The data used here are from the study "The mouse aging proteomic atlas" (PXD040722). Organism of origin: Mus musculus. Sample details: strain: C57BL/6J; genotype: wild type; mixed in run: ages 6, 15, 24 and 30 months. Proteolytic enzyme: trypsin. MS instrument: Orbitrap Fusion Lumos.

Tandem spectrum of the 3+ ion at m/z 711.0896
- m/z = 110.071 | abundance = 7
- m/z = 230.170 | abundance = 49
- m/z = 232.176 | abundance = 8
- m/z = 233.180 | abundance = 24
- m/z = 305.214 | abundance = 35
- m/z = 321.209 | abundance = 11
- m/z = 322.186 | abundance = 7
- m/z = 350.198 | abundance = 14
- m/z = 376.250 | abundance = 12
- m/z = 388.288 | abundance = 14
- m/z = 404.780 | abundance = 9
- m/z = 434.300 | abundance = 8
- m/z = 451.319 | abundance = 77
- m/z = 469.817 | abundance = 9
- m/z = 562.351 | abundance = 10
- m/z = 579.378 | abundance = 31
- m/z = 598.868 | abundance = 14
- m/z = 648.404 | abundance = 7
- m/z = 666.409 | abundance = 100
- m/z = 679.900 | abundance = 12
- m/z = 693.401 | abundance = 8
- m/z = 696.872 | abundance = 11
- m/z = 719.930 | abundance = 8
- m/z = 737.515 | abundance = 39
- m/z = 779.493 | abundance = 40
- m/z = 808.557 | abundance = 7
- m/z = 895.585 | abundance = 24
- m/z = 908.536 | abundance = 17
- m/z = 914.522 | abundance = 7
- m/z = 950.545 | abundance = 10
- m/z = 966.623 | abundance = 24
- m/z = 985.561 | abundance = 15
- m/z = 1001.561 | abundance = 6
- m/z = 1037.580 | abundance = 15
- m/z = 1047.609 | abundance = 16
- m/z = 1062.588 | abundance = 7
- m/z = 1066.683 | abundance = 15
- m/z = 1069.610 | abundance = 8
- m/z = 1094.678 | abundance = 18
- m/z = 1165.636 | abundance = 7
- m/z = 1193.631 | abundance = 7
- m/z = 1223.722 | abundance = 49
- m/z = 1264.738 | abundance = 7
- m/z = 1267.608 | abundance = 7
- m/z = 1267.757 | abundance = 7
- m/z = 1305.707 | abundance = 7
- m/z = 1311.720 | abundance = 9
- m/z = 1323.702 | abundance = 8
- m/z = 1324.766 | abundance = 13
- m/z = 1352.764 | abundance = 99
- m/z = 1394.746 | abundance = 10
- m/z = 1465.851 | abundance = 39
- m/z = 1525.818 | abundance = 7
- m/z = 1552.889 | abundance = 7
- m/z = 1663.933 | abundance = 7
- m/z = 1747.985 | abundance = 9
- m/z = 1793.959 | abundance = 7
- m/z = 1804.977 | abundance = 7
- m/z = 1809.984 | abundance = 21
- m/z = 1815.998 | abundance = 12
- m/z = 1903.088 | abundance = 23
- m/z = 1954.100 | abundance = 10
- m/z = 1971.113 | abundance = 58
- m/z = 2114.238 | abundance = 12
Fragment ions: 451.319 = y1 | 579.378 = y2 | 666.409 = y3 | 779.493 = y4 | 908.536 = y5 | 1037.580 = y6 | 1165.636 = y7 | 1323.702 = y9 | 1394.746 = y10 | 737.515 = b1 | 808.557 = b2 | 404.780 = b2++ | 895.585 = b3 | 966.623 = b4 | 1094.678 = b5 | 1223.722 = b6 | 1352.764 = b7 | 1465.851 = b8 | 1552.889 = b9 | 562.351 = y2-NH3 | 648.404 = y3-H2O | 1066.683 = a5 | 1324.766 = a7 | 305.214 = whole tag
Peptide: (+304.21)-K(+304.21)ASAQEEISQK(+304.21)
Probability correct: 0.99
Elemental formula: C74[13C]21H162N18[15N]6O29 | Mass error: +0.2 ppm | Cleavages seen: 10 of 10 | Protein's organism: Mus musculus | Observed mass: 2130.247 Da | Order not shown by the fragments: none